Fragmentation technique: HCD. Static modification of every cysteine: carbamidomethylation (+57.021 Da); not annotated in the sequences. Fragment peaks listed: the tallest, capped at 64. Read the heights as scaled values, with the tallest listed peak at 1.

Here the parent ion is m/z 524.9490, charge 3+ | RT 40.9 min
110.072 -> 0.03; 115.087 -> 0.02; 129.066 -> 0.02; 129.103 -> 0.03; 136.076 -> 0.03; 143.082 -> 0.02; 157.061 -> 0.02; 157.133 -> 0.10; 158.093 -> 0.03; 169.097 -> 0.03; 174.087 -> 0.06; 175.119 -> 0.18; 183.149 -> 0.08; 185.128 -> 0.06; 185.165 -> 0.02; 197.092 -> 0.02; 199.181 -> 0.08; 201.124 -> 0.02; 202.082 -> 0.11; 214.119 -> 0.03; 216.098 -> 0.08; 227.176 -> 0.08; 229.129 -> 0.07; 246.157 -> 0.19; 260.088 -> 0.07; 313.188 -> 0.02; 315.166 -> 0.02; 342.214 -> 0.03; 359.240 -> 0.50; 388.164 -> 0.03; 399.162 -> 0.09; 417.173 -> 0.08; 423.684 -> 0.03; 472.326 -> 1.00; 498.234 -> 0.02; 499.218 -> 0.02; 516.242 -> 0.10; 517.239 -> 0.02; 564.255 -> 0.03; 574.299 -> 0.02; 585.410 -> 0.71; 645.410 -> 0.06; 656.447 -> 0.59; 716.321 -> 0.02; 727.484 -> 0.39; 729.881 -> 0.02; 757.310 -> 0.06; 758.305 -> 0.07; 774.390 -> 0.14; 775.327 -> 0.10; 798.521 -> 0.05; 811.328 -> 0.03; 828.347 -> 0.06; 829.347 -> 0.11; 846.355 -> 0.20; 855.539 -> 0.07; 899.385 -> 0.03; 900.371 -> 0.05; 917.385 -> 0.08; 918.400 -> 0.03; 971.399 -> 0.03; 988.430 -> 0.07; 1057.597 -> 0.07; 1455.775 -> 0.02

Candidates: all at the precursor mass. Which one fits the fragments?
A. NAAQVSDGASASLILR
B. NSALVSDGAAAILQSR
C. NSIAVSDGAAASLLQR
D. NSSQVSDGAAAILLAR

The answer is D.

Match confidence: confident
Peak labels: 115.087: int AA-CO, 129.066: int GA, 143.082: int AA, 157.133: int AI-CO, 158.093: y1-NH3, 174.087: a2, 175.119: y1, 185.128: int AI, 199.181: int IL-CO, 202.082: b2, 214.119: int AAA, 216.098: int SQ, 227.176: int IL, 229.129: y2-NH3, 246.157: y2, 260.088: int SDG, 315.166: int SQV, 342.214: y3-NH3, 359.240: y3, 399.162: b4-H2O, 417.173: b4, 472.326: y4, 498.234: b5-H2O, 499.218: b5-NH3, 516.242: b5, 585.410: y5, 656.447: y6, 727.484: y7, 757.310: b8-H2O, 758.305: b8-NH3, 775.327: b8, 798.521: y8, 828.347: b9-H2O, 846.355: b9, 855.539: y9, 899.385: b10-H2O, 900.371: b10-NH3, 971.399: b11-NH3, 988.430: b11, 1057.597: y11